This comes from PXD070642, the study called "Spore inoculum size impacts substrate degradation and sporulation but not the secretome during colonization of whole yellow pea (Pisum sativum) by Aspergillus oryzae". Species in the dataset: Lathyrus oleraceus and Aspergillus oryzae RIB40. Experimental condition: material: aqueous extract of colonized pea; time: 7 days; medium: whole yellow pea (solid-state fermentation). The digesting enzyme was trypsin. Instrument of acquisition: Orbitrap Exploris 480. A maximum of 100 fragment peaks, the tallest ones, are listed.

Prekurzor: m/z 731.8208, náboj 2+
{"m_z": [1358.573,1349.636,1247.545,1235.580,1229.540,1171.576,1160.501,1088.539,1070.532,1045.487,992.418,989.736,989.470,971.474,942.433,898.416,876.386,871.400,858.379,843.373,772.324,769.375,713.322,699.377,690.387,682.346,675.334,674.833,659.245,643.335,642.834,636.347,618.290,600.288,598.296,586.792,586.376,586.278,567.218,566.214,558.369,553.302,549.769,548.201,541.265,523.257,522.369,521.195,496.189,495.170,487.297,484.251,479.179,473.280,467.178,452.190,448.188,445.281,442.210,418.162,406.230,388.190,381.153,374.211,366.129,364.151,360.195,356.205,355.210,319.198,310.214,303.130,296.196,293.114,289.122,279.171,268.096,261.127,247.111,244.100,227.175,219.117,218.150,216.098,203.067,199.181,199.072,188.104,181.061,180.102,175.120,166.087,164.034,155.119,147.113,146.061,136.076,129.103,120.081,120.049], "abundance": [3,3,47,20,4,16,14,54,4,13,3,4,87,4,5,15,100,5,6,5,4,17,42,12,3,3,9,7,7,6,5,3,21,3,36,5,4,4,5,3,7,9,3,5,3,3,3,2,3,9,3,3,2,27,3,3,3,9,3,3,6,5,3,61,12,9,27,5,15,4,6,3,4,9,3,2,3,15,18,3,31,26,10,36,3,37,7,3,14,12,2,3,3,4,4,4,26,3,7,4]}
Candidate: SQSDFESEFSTAK
Assignment confidence: confident, 99%
Modified residues: none | Monoisotopic mass: 1461.6260 Da | Error: +0.7 ppm | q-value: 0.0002
Peak identities: 1247.55 (y11), 216.10 (b2), 769.38 (y7), 898.42 (y8), 1045.49 (y9), 218.15 (y2), 553.30 (y5), 120.08 (immonium F), 199.07 (b2-17), 406.23 (y4), 548.20 (b5-17), 147.11 (y1), 1229.54 (y11-18), 319.20 (y3), 303.13 (b3), 682.35 (y6), 1358.57 (y12-17), 418.16 (b4), 129.10 (y1-18), 188.10 (a2)